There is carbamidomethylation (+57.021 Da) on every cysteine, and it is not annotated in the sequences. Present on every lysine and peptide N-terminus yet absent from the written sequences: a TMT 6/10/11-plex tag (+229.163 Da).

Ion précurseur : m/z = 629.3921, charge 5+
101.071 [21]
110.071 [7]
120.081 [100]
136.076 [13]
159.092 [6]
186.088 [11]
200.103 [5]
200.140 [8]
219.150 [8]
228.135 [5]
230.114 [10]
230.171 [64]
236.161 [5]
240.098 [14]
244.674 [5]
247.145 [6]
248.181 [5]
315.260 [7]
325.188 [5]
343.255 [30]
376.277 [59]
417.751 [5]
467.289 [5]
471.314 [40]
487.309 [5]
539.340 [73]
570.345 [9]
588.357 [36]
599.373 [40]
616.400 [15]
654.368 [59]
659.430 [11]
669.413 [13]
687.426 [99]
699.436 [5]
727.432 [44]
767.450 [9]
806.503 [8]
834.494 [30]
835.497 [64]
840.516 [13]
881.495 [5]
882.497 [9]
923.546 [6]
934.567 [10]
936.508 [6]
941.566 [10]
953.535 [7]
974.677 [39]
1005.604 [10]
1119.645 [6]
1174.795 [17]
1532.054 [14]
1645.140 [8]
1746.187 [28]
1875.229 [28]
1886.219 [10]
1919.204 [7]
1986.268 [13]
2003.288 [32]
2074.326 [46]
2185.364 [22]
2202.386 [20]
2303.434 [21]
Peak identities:
  376.277 y1 +K
  974.677 y5
  1174.795 y7 +SL
  1532.054 y8 +K
  1645.140 y9 +L
  1746.187 y10 +T
  1875.229 y11 +E
  2003.288 y12 +Q
  2074.326 y13 +A
  2202.386 y14 +Q
  2303.434 y15 +T
  343.255 b1 +L
  471.314 b2 +Q
  599.373 b3 +Q
  727.432 b4 +Q
  840.516 b5 +L
  941.566 b6 +T
  1986.268 y12-NH3
  2185.364 y14-NH3
  923.546 b6-H2O
  315.260 a1
  699.436 a4
  659.430 internal TLKS
  101.071 imm. Q
  230.171 whole tag
Putative peptide: LQQQLTQAQETLKSLGALKK, very strong
Modified residues: only the fixed ones; Formula: C129[13C]16H252N32[15N]4O39; Monoisotopic mass: 3141.9261 Da; Precursor mass error: -0.6 ppm; Explained intensity: 47%; Bonds covered: 15 of 19; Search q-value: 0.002; Source protein: Transducin beta-like protein 2 (TBL2, Q9Y4P3); Position in protein: 428-447; Measured neutral mass: 3141.924 Da; Stretches of unproven order: S14-L15, G16-K19

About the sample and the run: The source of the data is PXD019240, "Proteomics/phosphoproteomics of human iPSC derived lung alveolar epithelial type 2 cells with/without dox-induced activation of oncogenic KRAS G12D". Species sampled: Homo sapiens. Sample conditions: strain: iPSC line with NKX2-1 GFP and SFTPC tdTomato reporters; material: iPSC-derived alveolar epithelial type 2 cells; genotype: doxycycline-inducible KRAS G12D in AAVS1; extract: whole proteome; tmt mix: doxycycline vs vehicle. Proteins were subjected to digestion with trypsin. What were the spectra measured on? Q Exactive HF-X. The peak lists were processed by MaxQuant, which moves fragments of known charge to their 1+ m/z.